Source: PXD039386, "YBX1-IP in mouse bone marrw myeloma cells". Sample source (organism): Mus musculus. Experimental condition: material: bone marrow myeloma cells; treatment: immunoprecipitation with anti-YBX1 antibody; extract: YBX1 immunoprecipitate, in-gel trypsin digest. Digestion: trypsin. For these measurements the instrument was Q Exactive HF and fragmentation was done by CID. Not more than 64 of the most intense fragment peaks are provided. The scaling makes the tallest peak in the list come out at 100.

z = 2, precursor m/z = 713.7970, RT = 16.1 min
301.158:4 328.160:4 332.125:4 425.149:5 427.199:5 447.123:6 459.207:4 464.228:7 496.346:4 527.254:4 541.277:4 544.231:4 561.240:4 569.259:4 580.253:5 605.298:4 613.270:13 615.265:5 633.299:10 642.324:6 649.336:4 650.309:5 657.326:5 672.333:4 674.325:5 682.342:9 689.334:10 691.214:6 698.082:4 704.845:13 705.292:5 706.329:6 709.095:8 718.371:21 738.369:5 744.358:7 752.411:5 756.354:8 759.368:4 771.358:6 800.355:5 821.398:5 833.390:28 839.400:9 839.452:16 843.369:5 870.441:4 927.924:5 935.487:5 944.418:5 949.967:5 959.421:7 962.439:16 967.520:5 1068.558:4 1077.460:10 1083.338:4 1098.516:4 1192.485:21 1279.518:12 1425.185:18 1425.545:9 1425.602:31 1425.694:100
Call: FSDDEDEEDVVK (0.99)
Matched intensity: 17%
Bond coverage: 5 of 11
Organism: Mus musculus
Measured neutral mass: 1425.579 Da
Order taken from the database: D6-K12
Annotation:
833.390  y7
1192.485  y10
962.439  y8
1279.518  y11
1077.460  y9
944.418  y8-H2O
332.125  b3-H2O